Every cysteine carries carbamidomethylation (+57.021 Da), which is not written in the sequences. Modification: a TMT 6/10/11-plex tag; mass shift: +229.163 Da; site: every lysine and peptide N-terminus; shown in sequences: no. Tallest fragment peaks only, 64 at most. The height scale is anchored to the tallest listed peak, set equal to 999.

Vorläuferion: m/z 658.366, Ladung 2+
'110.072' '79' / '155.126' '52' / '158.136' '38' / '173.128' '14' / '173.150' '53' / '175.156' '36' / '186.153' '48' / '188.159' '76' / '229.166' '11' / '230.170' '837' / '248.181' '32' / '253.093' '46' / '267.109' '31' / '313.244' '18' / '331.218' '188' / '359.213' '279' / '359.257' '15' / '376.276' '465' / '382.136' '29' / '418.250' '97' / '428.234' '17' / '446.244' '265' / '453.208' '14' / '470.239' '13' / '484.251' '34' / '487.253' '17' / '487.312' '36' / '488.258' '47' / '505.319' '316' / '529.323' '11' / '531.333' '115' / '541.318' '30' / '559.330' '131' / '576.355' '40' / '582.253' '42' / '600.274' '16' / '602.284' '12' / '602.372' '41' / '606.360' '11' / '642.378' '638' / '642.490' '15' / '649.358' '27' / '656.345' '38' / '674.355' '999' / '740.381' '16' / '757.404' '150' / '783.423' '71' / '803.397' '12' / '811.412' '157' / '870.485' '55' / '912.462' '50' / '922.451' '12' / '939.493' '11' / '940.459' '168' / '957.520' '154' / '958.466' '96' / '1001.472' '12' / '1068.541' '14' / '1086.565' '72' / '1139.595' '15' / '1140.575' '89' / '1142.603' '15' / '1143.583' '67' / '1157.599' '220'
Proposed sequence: ESIDHEK
Chance of being right: 99%
Modifications: only the fixed ones
Formula: C51[13C]8H96N12[15N]2O19
Matched intensity: 81%
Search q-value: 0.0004
Taxon: Homo sapiens
Annotated peaks:
'110.072' '79' Imm-H / '155.126' '52' ? / '158.136' '38' ? / '173.128' '14' ? / '173.150' '53' ? / '175.156' '36' ? / '186.153' '48' ? / '188.159' '76' ? / '229.166' '11' ? / '230.170' '837' tag ion / '248.181' '32' ? / '253.093' '46' internal DH / '267.109' '31' internal HE / '313.244' '18' ? / '331.218' '188' a1 / '359.213' '279' b1 / '359.257' '15' ? / '376.276' '465' y1 / '382.136' '29' internal DHE / '418.250' '97' a2 / '428.234' '17' b2-18 / '446.244' '265' b2 / '453.208' '14' internal SIDH / '470.239' '13' ? / '484.251' '34' ? / '487.253' '17' ? / '487.312' '36' y2-18 / '488.258' '47' ? / '505.319' '316' y2 / '529.323' '11' ? / '531.333' '115' a3 / '541.318' '30' b3-18 / '559.330' '131' b3 / '576.355' '40' ? / '582.253' '42' ? / '600.274' '16' ? / '602.284' '12' ? / '602.372' '41' ? / '606.360' '11' ? / '642.378' '638' y3 / '642.490' '15' ? / '649.358' '27' parent-18^2 / '656.345' '38' b4-18 / '674.355' '999' b4 / '740.381' '16' y4-17 / '757.404' '150' y4 / '783.423' '71' a5 / '803.397' '12' ? / '811.412' '157' b5 / '870.485' '55' y5 / '912.462' '50' a6 / '922.451' '12' b6-18 / '939.493' '11' ? / '940.459' '168' b6 / '957.520' '154' y6 / '958.466' '96' ? / '1001.472' '12' ? / '1068.541' '14' ? / '1086.565' '72' ? / '1139.595' '15' ? / '1140.575' '89' ? / '1142.603' '15' ? / '1143.583' '67' ? / '1157.599' '220' ?

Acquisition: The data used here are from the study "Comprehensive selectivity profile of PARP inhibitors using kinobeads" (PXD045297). In terms of species, the sample is from Homo sapiens. Kinobeads competition pull-down with PARP inhibitors (olaparib, talazoparib, niraparib) in a lysate mix of human cell lines and placenta, in a 9-point dose-response with TMT quantification. The aim is to find kinase off-targets of each inhibitor. Experimental condition: material: lysate mix of HEK293, K-562, HepG2 cells and placenta; method: kinobeads pull-down, TMT labelled. Protease used: trypsin.